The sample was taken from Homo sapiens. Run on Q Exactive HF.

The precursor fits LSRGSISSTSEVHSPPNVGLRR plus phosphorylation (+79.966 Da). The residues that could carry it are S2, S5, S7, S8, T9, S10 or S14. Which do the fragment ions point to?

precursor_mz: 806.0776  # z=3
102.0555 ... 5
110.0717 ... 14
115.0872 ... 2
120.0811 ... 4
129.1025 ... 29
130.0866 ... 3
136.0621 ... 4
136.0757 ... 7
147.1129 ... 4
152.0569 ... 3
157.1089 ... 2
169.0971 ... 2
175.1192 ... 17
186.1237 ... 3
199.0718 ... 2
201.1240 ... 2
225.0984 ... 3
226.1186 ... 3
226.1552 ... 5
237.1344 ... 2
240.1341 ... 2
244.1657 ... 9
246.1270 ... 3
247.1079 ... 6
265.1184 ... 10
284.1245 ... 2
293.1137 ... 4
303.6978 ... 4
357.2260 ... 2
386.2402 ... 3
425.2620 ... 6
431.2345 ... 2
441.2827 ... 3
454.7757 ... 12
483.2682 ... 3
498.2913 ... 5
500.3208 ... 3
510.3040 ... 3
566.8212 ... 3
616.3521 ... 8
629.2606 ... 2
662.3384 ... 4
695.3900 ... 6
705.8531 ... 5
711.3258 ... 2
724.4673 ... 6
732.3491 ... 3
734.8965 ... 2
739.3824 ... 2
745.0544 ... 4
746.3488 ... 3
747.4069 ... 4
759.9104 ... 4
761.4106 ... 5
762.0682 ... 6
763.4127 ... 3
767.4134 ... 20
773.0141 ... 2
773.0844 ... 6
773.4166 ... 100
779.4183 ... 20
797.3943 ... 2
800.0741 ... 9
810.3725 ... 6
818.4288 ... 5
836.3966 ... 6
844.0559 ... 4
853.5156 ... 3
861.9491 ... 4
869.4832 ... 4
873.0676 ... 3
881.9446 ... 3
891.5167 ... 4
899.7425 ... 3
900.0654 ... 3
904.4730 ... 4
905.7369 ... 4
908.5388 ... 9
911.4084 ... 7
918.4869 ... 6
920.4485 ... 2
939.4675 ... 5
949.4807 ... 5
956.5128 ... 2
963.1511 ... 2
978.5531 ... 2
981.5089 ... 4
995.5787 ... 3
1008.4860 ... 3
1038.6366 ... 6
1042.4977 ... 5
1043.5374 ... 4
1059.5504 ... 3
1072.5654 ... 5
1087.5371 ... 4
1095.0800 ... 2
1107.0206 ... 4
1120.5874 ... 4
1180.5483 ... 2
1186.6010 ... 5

The site is S5, and the peptide is written LSRGS(+79.97)ISSTSEVHSPPNVGLRR. Modification at S5 explains y16^2 at 861.9491 and y17^2 at 918.4869; modification at S7 does not. What is seen for b2 at 201.1240 and b3 at 357.2260 fits S5 and does not fit S2. There is a fit between y15^2 at 818.4288, y16^2 at 861.9491 and y17^2 at 918.4869 and S5, and none between y15^2 at 818.4288, y16^2 at 861.9491 and y17^2 at 918.4869 and S8.

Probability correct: 95%
Peaks accounted for:
ion	m/z
imm. E	102.0555
imm. H	110.0717
y1-18	157.1089
y1	175.1192
b2	201.1240
int. HS	225.0984
int. VH	237.1344
b3	357.2260
y8^2	454.7757
b5-98	483.2682
y9^2	498.2913
y10^2	566.8212
y11^2	616.3521
b13-98^2	662.3384
b14-98^2	705.8531
b13^2	711.3258
p-98^3	773.4166
p-18^3	800.0741
y15^2	818.4288
y16^2	861.9491
y8-17	891.5167
y8	908.5388
y17^2	918.4869
y9-17	978.5531
y19-98^2	981.5089
y9	995.5787
y20-98^2	1059.5504
b21-98^2	1072.5654
b11-98	1087.5371
b12-98	1186.6010